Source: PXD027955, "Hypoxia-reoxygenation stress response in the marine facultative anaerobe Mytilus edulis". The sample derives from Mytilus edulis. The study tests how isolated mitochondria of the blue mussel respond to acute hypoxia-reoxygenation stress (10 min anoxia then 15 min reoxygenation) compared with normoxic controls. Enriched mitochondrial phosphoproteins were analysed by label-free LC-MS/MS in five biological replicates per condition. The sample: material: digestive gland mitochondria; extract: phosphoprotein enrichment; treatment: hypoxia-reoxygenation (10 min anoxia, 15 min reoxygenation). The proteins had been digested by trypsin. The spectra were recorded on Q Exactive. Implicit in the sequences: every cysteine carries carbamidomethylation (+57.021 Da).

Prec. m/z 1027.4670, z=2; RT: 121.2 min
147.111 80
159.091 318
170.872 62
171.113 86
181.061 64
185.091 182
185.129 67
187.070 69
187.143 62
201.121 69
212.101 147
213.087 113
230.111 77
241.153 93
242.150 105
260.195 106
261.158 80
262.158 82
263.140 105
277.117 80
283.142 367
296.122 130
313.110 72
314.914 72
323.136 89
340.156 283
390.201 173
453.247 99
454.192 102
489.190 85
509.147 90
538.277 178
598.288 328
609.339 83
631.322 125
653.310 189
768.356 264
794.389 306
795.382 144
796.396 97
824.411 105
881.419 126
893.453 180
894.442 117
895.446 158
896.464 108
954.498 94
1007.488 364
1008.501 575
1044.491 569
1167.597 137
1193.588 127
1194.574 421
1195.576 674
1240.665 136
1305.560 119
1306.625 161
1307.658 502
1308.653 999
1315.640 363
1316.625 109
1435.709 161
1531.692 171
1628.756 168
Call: FYDPSEGTIYLDDYDLK 99%
Molecular formula: C95H132N18O33
Theoretical neutral mass: 2052.9204 Da
Bond coverage: 10 of 16
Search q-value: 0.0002
Marked peaks:
y1	147.111
y2	260.195
a2	283.142
internal DDYD	509.147
y4	538.277
y5	653.310
y6	768.356
y7	881.419
y8	1044.491
y11	1315.640
y13	1531.692
y14	1628.756